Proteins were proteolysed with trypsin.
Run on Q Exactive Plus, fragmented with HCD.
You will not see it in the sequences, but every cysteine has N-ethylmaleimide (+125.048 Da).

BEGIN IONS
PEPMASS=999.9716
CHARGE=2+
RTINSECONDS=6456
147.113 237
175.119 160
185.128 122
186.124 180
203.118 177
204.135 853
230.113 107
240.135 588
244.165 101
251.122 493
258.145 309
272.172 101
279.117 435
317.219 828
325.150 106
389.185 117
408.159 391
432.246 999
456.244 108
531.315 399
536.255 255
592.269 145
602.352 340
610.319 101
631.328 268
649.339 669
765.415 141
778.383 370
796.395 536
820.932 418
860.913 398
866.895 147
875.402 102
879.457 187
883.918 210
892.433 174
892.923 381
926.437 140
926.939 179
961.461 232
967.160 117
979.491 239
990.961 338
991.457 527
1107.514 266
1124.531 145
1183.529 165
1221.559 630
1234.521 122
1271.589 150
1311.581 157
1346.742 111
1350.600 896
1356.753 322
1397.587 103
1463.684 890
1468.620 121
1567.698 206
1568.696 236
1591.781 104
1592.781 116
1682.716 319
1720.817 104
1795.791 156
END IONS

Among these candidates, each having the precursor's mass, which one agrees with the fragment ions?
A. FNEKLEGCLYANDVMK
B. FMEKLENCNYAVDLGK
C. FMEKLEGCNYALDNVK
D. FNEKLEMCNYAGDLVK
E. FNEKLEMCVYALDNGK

B; FMEKLENCNYAVDLGK. Per candidate, the matched b and y ions number 2 for A, 29 for B, 14 for C, 11 for D and 7 for E.

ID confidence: confident
Peak labels: 147.113 y1, 186.124 y2-H2O, 204.135 y2, 240.135 int. EK-H2O, 251.122 a2, 258.145 int. EK, 279.117 b2, 317.219 y3, 389.185 int. MEK, 408.159 b3, 432.246 y4, 531.315 y5, 536.255 b4, 602.352 y6, 631.328 b5-H2O, 649.339 b5, 765.415 y7, 778.383 b6, 796.395 y13 2+, 860.913 y14 2+, 875.402 b7-NH3, 879.457 y8, 892.433 b7, 926.437 y15 2+, 926.939 y15 2+ M+1, 990.961 parent-H2O 2+, 991.457 parent-NH3 2+, 1107.514 y9, 1221.559 y10, 1234.521 b9, 1350.600 y11, 1397.587 b10, 1463.684 y12, 1468.620 b11, 1567.698 b12, 1568.696 b12 M+1, 1591.781 y13, 1592.781 y13 M+1, 1682.716 b13, 1720.817 y14, 1795.791 b14